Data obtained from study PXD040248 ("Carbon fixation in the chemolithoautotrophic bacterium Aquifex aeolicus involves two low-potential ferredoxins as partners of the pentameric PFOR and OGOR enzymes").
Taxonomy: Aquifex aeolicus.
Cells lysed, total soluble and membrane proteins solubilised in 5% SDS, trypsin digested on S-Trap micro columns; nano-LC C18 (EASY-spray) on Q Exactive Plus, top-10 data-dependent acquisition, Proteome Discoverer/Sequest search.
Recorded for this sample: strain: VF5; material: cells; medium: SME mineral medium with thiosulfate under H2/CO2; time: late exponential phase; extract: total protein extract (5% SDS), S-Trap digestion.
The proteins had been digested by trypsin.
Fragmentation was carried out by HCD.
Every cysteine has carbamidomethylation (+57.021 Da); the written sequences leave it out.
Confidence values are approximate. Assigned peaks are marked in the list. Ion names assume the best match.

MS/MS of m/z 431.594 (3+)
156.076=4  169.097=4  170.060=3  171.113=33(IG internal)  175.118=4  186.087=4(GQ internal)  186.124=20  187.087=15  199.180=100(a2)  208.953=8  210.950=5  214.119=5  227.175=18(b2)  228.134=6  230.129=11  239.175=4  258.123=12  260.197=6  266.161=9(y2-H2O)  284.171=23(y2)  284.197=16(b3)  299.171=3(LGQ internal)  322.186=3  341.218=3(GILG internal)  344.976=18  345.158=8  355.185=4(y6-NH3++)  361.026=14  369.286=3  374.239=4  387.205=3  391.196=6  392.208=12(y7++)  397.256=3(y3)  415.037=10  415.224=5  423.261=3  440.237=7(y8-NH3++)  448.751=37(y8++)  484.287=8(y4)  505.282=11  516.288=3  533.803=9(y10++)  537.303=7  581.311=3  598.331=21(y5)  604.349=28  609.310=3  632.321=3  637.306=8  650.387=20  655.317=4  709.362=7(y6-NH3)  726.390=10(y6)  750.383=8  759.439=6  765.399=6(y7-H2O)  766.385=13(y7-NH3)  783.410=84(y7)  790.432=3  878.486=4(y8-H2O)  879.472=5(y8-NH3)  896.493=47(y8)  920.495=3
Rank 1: LIGILGQNSLHK
Match probability: 99%
Close rivals: none close
Share of listed intensity explained: 63%
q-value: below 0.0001
Species: Aquifex aeolicus
Measured neutral mass: 1291.760 Da